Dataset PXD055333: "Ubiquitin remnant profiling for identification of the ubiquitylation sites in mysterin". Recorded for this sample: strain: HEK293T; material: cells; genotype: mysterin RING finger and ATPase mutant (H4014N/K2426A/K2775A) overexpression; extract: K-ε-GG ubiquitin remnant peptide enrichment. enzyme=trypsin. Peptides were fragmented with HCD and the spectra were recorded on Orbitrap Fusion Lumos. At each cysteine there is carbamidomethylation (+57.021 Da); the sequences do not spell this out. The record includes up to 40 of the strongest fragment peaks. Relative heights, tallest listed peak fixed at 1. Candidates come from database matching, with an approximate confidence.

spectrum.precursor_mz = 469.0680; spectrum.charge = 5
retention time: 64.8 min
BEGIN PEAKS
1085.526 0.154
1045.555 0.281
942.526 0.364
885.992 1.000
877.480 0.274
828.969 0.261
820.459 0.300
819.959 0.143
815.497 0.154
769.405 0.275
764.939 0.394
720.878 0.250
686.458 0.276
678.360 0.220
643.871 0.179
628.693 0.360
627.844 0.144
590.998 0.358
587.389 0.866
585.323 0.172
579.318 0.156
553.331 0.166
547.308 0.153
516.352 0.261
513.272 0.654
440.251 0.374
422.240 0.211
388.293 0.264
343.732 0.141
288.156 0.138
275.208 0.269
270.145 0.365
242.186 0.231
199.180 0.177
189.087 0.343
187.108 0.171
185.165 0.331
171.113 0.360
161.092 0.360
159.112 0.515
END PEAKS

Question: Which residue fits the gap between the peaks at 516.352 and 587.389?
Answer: A residue mass of 71.037, that of alanine (A), matches the observed gap of 71.037.

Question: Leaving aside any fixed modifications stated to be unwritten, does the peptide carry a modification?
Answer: Yes. The peptide carries the following: a diglycine remnant of ubiquitin on K9.

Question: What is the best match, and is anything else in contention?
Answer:
1. GLTSVINQK[GG]LKDDEVAQLKK [98%]

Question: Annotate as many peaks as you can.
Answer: y2 (275.208); y3 (388.293); y4 (516.352); y5 (587.389); y6 (686.458); y6++ (343.732); y7 (815.497); y9 (1045.555); y11++ (643.871); y12++ (764.939); y13++ (828.969); y14++ (885.992); y14+++ (590.998); y15++ (942.526); y15+++ (628.693); b2 (171.113); y13-H2O++ (819.959); y13-NH3++ (820.459); y14-NH3++ (877.480); b5-H2O (440.251); b6-H2O (553.331); int SV-CO (159.112); int TS-CO (161.092); int SV (187.108); int TS (189.087); int LK (242.186); int TSV-H2O (270.145); int TSV (288.156)